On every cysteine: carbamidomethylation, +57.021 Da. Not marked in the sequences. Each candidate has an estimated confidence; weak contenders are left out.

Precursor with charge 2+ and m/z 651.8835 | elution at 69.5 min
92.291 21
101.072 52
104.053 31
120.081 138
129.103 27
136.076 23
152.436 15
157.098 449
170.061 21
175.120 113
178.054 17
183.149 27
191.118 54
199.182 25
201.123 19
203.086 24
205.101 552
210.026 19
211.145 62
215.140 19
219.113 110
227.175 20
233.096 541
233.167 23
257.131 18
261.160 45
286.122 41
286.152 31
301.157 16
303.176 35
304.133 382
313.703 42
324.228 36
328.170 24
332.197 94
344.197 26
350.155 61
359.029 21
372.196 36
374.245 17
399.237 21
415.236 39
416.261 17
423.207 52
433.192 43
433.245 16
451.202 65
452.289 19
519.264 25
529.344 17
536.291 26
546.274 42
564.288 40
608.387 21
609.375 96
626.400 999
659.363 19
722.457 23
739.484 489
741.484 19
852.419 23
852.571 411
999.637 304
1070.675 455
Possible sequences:
1. TMAFLLPLLQR [99%]
Modified residues: none
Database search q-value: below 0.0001
Taxon: Gibberella zeae
Precursor neutral mass: 1301.752 Da
Interpreted peaks:
101.072 → Q immonium
104.053 → M immonium
120.081 → F immonium
175.120 → y1+
183.149 → LP-CO internal
191.118 → AF-CO internal
199.182 → LL-CO internal
203.086 → MA internal
205.101 → a2+
211.145 → LP internal
219.113 → AF internal
227.175 → LL internal
233.096 → b2+
233.167 → FL-CO internal
261.160 → FL internal
286.122 → b3-H2O+
286.152 → y2-NH3+
303.176 → y2+
304.133 → b3+
313.703 → y5++
324.228 → LLP internal
332.197 → AFL internal
350.155 → MAF internal
374.245 → FLL internal
399.237 → y3-NH3+
416.261 → y3+
423.207 → a4+
433.192 → b4-H2O+
451.202 → b4+
452.289 → PLLQ internal
529.344 → y4+
536.291 → a5+
546.274 → b5-H2O+
564.288 → b5+
609.375 → y5-NH3+
626.400 → y5+
659.363 → b6-H2O+
722.457 → y6-NH3+
739.484 → y6+
852.571 → y7+
999.637 → y8+
1070.675 → y9+

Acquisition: Sample source (organism): Fusarium graminearum. Sample conditions: extract: stress granule-enriched fraction. enzyme=trypsin. Mass spectrometer used: Q Exactive.